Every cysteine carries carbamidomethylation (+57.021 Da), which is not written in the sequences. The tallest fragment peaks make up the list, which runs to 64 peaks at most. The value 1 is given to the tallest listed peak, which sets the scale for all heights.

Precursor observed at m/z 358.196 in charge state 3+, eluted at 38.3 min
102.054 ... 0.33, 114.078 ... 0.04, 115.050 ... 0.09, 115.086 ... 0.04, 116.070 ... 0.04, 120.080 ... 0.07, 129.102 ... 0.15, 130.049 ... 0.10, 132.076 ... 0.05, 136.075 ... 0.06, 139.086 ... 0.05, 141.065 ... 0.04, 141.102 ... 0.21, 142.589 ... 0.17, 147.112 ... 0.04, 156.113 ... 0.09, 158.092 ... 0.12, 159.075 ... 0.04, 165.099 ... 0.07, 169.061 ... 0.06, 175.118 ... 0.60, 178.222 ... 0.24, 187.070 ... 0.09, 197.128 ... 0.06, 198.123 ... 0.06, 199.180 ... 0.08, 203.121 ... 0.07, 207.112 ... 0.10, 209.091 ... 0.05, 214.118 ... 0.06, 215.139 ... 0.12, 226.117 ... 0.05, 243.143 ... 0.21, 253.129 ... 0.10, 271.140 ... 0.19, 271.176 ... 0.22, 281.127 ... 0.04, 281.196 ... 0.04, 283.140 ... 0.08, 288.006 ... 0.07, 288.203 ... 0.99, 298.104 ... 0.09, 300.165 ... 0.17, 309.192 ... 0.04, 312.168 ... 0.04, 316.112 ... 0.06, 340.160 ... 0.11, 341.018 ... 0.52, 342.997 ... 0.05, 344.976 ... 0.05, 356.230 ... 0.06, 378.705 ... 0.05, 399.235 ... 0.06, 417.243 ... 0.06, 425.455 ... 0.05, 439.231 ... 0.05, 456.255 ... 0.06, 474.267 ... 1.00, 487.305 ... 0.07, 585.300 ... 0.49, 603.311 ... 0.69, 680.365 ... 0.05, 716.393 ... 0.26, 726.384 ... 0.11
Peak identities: imm(E) (102.05); y1-NH3 (158.09); int EG-CO (159.08); int EG-H2O (169.06); y1 (175.12); int EG (187.07); y2-NH3 (271.18); y2 (288.20); int EGE-H2O (298.10); b4²⁺ (300.17); int EGE (316.11); b2-NH3 (340.16); int K[GG]L (356.23); y3-H2O (399.24); y3 (417.24); y4-H2O (456.26); y4 (474.27); y5-H2O (585.30); y5 (603.31); y6 (716.39)
Peptide: NK[GG]LEGEIR [high]
PTMs: a diglycine remnant of ubiquitin on K2 | Elemental formula: C44H77N15O16 | Share of listed intensity explained: 58% | Residues the ladder does not order: N1-K2

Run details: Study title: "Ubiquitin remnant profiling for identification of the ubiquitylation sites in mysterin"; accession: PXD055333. Sample: Homo sapiens. Recorded for this sample: strain: HEK293T; material: cells; genotype: mysterin ATPase mutant (K2426A/K2775A) overexpression; extract: K-ε-GG ubiquitin remnant peptide enrichment. Cleavage enzyme: trypsin. Instrument = Orbitrap Fusion Lumos; fragmentation = HCD.